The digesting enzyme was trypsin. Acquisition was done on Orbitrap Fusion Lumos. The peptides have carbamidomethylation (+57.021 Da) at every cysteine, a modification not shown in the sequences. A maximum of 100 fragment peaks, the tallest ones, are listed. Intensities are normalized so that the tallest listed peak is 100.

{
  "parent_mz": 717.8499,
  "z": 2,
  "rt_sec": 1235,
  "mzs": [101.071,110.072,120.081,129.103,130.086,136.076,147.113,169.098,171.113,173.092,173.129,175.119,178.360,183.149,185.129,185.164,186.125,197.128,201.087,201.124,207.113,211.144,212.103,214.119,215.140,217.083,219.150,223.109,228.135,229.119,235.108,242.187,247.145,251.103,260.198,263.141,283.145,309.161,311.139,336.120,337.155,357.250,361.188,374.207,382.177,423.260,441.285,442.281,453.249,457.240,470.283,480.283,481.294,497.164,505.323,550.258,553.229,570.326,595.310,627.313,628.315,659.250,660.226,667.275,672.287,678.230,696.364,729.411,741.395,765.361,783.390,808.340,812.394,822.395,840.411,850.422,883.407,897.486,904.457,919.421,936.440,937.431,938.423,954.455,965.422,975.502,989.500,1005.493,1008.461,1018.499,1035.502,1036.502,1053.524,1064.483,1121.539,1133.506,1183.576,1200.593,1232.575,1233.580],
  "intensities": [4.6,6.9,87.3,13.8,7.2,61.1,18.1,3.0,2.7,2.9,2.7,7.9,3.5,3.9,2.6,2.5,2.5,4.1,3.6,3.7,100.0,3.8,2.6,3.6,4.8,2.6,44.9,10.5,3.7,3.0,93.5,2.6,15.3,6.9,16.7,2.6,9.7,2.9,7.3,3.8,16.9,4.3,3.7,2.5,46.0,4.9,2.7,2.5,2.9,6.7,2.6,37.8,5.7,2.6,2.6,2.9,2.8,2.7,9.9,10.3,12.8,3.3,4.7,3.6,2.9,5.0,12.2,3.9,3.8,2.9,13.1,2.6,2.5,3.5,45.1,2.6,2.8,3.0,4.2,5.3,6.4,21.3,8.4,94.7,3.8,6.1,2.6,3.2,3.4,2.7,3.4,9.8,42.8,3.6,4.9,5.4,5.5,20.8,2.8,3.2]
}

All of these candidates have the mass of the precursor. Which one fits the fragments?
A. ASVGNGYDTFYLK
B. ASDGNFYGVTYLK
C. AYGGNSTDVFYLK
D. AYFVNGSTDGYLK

D. Matches among the b and y ions: 4 for A, 3 for B, 6 for C and 13 for D.

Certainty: firm
Assignments: imm. F 120.081 | y1-H2O 129.103 | y1-NH3 130.086 | imm. Y 136.076 | y1 147.113 | internal VN-CO 186.125 | a2 207.113 | internal VN 214.119 | internal TD 217.083 | internal FV-CO 219.150 | b2 235.108 | y2-H2O 242.187 | internal FV 247.145 | y2 260.198 | internal YF-CO 283.145 | internal YF 311.139 | internal DGY 336.120 | internal FVN 361.188 | b3 382.177 | y3 423.260 | y4 480.283 | y5 595.310 | y6 696.364 | y7 783.390 | y8-H2O 822.395 | y8 840.411 | y9-H2O 936.440 | y9-NH3 937.431 | y9 954.455 | y10-NH3 1036.502 | y10 1053.524 | y11-NH3 1183.576 | y11 1200.593